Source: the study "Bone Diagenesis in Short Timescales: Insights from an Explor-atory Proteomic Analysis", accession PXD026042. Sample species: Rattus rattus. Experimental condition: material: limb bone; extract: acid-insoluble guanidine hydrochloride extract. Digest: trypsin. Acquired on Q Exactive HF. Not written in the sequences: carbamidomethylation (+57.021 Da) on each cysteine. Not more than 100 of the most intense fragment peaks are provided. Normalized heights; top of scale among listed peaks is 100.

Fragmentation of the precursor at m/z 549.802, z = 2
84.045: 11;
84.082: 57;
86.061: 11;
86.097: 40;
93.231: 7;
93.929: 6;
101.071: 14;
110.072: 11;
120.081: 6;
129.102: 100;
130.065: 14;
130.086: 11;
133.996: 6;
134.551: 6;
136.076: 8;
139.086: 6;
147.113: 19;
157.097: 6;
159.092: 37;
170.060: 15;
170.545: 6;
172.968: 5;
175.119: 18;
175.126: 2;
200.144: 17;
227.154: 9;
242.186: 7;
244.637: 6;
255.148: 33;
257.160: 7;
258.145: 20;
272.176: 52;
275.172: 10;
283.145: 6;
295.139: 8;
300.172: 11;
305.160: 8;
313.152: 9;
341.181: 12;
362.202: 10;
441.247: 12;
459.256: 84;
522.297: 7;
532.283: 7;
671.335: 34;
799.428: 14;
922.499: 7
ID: WLKPDPSQK (very high)
Modified residues: none
Formula: C51H79N13O14
Calculated mass: 1097.5869 Da
Matched intensity: 71%
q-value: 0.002
Annotation: 84.045 [Imm-Q-NH3]; 84.082 [Imm-K-NH3]; 86.097 [Imm-L/I]; 101.071 [Imm-Q]; 129.102 [y1-H2O]; 130.086 [y1-NH3]; 147.113 [y1]; 159.092 [Imm-W]; 242.186 [int LK]; 257.160 [y2-H2O]; 258.145 [y2-NH3]; 272.176 [a2]; 275.172 [y2]; 295.139 [int PSQ-H2O]; 300.172 [b2]; 313.152 [int PSQ]; 341.181 [int KPD]; 362.202 [y3]; 441.247 [y4-H2O]; 459.256 [y4]; 671.335 [y6]; 799.428 [y7]